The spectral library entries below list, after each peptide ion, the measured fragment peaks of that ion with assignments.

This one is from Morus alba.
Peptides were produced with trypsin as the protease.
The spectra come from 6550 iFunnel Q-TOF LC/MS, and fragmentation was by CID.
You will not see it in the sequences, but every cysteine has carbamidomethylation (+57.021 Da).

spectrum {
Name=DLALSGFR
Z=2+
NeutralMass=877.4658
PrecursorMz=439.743
Ion m/z  int  Annotation
70.064  7.4
86.096  32.8  immonium L/I
88.038  10.5  a1
104.051  10.9
120.078  18.7  immonium F
146.093  15.5
156.098  8.0
157.130  9.7
159.089  10.0
185.160  6.8
197.129  10.3
201.123  100.0  a2
201.649  4.6
211.176  7.5
214.158  4.6
229.118  83.3  b2
229.552  5.0
260.119  6.7
274.116  7.7
278.155  4.8
298.132  8.7
300.152  65.3  b3
300.234  4.7
320.926  7.5
325.689  15.8  y6++
326.933  4.6
331.686  8.8
342.092  4.3
350.120  4.4
357.853  9.2
374.830  4.9
375.226  4.6
379.206  21.0  y3
379.236  12.5
408.215  19.3
408.677  9.7
413.239  9.0  b4
422.182  4.3
428.204  20.3
448.225  6.6  y4-H2O
453.225  5.9
461.175  12.1
465.356  7.6
466.243  41.2  y4
492.294  8.3
502.774  19.9
527.349  10.0
537.654  7.9
538.269  14.5
546.339  9.3
565.343  10.1
567.269  8.4
567.755  15.5
579.325  42.0  y5
579.376  5.9
580.321  5.8
591.267  5.4
632.338  5.4
649.300  7.9
650.360  98.5  y6
679.308  5.4
687.775  6.8
696.359  6.8
803.438  8.6
}
Probability correct: 90%

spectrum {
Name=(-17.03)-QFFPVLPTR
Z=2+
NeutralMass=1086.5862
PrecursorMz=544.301
Ion m/z  int  Annotation
60.043  14.3
70.063  34.7  immonium P
72.082  30.6  immonium V
78.964  6.4
86.095  32.2  immonium L/I
87.076  7.3
115.049  18.8
120.079  21.8  immonium F
129.096  9.3
137.078  16.8
169.132  21.4  int PV-CO
171.096  6.7
174.120  18.4
197.129  19.5  int PV
244.161  13.3
276.164  9.5  y2
286.135  5.6
300.169  14.8
328.163  8.6
334.206  14.3
341.713  100.0  y6++
344.234  6.7
350.969  10.0
356.194  17.6  y3-NH3
373.219  38.2  y3
377.011  8.2
393.914  6.2
406.182  17.7
415.759  7.9
417.743  24.4
425.315  5.7
429.290  6.5
462.095  6.3
471.173  6.7
478.770  8.7
479.288  7.2
485.728  7.9
486.299  48.3  y4
495.812  10.4
503.197  12.7
503.227  21.5  b4
514.396  10.9
529.564  24.2
539.237  13.3
550.203  7.9
566.330  8.7
574.305  15.3
582.289  5.9
584.277  7.2  b5-H2O
585.369  6.5  y5
586.363  11.4
602.187  9.8
602.291  19.1  b5
602.347  11.9
603.313  9.4
648.386  8.6
658.390  6.1
682.418  40.5  y6
693.414  11.6
708.807  12.2
715.377  27.3  b6
724.818  5.6
729.262  7.1
949.551  12.6
}
Probability correct: 99%